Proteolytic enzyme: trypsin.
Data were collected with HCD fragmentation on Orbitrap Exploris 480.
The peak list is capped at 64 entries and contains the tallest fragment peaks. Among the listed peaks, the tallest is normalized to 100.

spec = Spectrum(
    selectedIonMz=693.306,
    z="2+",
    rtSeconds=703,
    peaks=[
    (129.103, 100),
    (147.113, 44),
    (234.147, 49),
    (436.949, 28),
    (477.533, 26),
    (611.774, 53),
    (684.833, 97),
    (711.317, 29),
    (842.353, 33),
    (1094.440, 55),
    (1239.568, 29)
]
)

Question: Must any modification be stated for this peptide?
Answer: No, none to report.

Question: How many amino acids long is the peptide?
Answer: 11 residues long.

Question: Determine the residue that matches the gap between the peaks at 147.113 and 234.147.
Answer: Between the peaks lies a gap of 87.034, matching serine (S), for which the residue mass is 87.032.

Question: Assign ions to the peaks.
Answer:
  147.113 y1
  234.147 y2
  711.317 y6
  842.353 y7
  1094.440 y9
  611.774 y10^2
  129.103 y1-H2O

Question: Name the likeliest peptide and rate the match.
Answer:
- YKDHMQMSMSK, 0.99

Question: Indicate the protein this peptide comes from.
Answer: Heterodisulfide reductase subunit A (SAMN02745219_00967, A0A1M6DM15, Desulfofundulus thermosubterraneus), residues 975 to 985.

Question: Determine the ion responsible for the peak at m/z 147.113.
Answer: Peak m/z 147.113 -> y1: the last residue (K), charge 1+.

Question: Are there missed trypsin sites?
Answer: Missed after K2; count 1.